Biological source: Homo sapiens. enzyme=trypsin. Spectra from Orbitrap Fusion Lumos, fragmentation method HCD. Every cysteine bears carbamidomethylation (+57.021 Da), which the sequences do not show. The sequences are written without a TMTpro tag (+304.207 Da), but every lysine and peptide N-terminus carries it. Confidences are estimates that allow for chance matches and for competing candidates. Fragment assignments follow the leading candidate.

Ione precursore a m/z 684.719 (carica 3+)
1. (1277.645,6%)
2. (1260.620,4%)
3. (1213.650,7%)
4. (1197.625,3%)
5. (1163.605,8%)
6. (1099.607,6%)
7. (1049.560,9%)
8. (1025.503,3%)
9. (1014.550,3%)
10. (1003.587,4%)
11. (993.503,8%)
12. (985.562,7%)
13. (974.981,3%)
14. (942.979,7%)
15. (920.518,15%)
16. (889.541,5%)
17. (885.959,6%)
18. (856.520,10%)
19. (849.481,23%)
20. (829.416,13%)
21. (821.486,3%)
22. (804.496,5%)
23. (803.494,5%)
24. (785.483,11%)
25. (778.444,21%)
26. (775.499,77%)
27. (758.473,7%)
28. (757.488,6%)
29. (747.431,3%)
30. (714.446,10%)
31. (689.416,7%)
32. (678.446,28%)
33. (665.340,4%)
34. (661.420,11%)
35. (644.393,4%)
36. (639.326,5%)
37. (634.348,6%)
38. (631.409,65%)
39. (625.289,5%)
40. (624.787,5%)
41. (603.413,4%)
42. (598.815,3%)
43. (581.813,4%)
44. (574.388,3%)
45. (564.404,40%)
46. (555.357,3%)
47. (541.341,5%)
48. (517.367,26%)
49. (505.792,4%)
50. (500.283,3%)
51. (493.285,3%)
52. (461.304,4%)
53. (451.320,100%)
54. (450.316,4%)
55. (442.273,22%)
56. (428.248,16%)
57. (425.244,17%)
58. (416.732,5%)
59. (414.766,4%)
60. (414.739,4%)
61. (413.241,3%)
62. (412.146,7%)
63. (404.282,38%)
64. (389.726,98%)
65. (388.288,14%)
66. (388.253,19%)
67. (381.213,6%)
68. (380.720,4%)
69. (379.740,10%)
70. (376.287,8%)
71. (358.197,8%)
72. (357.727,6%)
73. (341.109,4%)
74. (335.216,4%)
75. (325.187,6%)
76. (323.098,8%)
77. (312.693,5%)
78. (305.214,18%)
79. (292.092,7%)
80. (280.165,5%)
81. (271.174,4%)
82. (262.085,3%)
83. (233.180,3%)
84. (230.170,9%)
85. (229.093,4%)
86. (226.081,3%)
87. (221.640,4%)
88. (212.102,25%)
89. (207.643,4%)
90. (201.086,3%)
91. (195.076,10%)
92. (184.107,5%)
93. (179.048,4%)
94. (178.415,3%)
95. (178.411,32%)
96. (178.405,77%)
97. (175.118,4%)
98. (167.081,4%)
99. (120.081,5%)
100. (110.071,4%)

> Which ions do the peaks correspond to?
451.320 = y1, 564.404 = y2, 678.446 = y3, 775.499 = y4, 388.253 = y4++, 889.541 = y5, 1003.587 = y6, 404.282 = b1, 517.367 = b2, 631.409 = b3, 778.444 = b4, 849.481 = b5, 920.518 = b6, 1049.560 = b7, 1163.605 = b8, 1277.645 = b9, 661.420 = y3-NH3, 757.488 = y4-H2O, 758.473 = y4-NH3, 379.740 = y4-NH3++, 714.446 = b4-CH4SO, 785.483 = b5-CH4SO, 856.520 = b6-CH4SO, 985.562 = b7-CH4SO, 1099.607 = b8-CH4SO, 1213.650 = b9-CH4SO, 1260.620 = b9-NH3, 376.287 = a1, 603.413 = a3, 821.486 = a5, 184.107 = NP-CO internal, 201.086 = AE internal, 212.102 = NP internal, 229.093 = NN internal, 262.085 = NM(ox) internal, 325.187 = PNI internal, 305.214 = intact tag

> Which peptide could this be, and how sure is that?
{"VLNM(ox)AAENNPNIK": 0.99}

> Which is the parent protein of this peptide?
Neurexin-3 (NRXN3, Q9Y4C0), residues 1243 to 1255.

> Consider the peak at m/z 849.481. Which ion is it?
Ion: b5. m/z: 849.481. Corresponds to the first 5 residues (VLNMA), charge 1+.